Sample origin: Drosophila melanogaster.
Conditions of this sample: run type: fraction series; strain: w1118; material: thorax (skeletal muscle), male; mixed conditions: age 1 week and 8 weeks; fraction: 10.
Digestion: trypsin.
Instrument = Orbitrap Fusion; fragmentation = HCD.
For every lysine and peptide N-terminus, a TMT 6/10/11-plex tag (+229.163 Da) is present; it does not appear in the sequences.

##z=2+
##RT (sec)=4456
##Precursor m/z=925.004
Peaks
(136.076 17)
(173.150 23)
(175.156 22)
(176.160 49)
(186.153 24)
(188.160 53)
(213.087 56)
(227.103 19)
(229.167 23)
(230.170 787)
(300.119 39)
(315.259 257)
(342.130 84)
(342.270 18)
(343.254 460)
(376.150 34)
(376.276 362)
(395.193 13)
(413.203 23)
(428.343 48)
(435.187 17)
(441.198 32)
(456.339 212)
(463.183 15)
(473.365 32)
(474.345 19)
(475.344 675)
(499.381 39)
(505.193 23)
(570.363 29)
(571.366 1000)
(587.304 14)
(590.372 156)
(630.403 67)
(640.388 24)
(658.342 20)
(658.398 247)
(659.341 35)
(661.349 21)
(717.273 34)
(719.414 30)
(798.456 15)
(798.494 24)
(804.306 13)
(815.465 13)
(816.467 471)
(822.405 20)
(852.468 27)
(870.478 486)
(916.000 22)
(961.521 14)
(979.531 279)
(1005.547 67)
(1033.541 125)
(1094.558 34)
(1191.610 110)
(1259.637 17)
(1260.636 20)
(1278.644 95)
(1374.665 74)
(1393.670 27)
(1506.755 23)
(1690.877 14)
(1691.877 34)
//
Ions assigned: y1 +K 376.276 | y2 +V 475.344 | y3 +D 590.372 | y4 +E 719.414 | y5 +P 816.467 | y6 +Y 979.531 | y7 +D 1094.558 | y8 +P 1191.610 | y9 +S 1278.644 | y10 +D 1393.670 | y11 +L 1506.755 | b1 +L 343.254 | b2 +L 456.339 | b3 +D 571.366 | b4 +S 658.398 | b6 +PD 870.478 | b7 +Y 1033.541 | b9 +PE 1259.637 | b10 +D 1374.665 | y5-H2O 798.456 | y6-H2O 961.521 | y8-H2O²⁺ 587.304 | y9-H2O 1260.636 | b4-H2O 640.388 | b6-H2O 852.468 | a1 315.259 | a2 428.343 | a4 630.403 | a7 1005.547 | precursor-H2O²⁺ 916.000 | int. PD 213.087 | int. PE 227.103 | int. DSP 300.119 | int. PED 342.130 | int. PDY 376.150 | int. LDSP 413.203 | int. PEDV 441.198 | int. SPDY 463.183 | int. DYPE 505.193 | int. PDYPED 717.273 | immonium Y 136.076 | cleaved tag 230.170
First choice: LLDSPDYPEDVK
Probability correct: 99%
Other candidates: none
Modified residues: only the fixed ones; Molecular formula: C78[13C]8H135N15[15N]2O27; Monoisotopic mass: 1847.9922 Da; Bond coverage: 11 of 11; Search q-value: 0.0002; Protein: alanine transaminase (Alat, Q9VYD9); Protein's organism: Drosophila melanogaster; Precursor neutral mass: 1847.993 Da; Residues the ladder does not order: none